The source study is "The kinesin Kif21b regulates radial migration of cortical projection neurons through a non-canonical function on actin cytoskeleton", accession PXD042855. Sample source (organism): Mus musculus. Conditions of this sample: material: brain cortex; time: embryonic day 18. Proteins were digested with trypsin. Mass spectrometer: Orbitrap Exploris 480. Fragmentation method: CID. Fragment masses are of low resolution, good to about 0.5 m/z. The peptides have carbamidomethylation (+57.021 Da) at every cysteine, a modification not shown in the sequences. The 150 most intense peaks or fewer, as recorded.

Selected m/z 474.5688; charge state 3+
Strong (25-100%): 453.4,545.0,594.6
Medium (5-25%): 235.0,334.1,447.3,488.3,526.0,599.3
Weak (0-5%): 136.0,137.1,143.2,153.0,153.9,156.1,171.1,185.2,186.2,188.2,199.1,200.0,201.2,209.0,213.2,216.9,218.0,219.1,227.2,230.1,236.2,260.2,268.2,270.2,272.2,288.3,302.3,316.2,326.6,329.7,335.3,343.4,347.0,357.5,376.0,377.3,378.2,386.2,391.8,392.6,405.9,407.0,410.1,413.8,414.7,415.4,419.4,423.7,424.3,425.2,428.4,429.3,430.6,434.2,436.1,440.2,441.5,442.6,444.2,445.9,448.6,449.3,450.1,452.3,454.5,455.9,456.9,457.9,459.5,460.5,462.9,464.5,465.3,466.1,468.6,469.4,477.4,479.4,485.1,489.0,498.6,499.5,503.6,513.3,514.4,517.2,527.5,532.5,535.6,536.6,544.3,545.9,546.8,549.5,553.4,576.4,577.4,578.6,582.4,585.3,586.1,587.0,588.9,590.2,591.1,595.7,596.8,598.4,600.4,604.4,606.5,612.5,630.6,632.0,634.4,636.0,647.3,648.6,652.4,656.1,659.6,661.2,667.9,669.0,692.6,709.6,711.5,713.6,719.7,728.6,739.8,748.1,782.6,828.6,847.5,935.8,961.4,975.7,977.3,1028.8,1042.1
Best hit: SM[+15.9949]VLFDHVGCLK (very high)
Modifications: oxidation on M2; Calculated mass: 1420.6843 Da; Backbone bonds with an ion: 6 of 11; Species: Mus musculus; Precursor neutral mass: 1420.685 Da; Termini: one end was not made by the enzyme
Marked peaks:
| m/z | ion |
|---|---|
| 235.0 | b2 |
| 334.1 | b3 |
| 357.5 | y6++ |
| 423.7 | b7++ |
| 445.9 | y11+++ |
| 447.3 | b4 |
| 488.3 | y8++ |
| 545.0 | y9++ |
| 594.6 | y10++ |
| 667.9 | y11++ |